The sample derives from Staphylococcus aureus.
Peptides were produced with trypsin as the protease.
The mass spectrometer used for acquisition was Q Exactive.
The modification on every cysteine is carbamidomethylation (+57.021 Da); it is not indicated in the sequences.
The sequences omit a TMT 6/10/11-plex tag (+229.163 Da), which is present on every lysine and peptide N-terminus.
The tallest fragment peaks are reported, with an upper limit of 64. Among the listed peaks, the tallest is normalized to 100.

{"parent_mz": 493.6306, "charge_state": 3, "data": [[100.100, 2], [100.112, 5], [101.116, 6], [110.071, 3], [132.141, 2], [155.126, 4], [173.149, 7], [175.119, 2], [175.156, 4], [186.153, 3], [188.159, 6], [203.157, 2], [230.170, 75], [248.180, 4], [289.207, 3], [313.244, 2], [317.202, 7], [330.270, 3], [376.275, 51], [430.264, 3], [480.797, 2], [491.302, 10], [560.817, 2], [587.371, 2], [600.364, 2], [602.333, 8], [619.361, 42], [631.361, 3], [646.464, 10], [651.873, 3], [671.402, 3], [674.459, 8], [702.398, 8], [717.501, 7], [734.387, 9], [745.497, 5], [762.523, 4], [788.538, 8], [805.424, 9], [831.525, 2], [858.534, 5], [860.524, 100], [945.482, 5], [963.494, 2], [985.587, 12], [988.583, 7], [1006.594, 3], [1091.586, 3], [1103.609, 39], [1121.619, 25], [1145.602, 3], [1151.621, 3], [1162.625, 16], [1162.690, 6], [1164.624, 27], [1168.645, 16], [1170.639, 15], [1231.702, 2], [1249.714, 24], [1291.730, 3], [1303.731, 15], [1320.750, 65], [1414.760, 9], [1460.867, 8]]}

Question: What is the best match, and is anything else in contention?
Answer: SKADQDK [near certain]

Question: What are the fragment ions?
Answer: 376.28 = y1; 491.30 = y2; 619.36 = y3; 734.39 = y4; 805.42 = y5; 1162.69 = y6; 317.20 = b1; 674.46 = b2; 745.50 = b3; 860.52 = b4; 988.58 = b5; 1103.61 = b6; 602.33 = y3-17; 289.21 = a1; 646.46 = a2; 717.50 = a3; 230.17 = whole tag

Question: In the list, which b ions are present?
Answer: b1, b2, b3, b4, b5 and b6.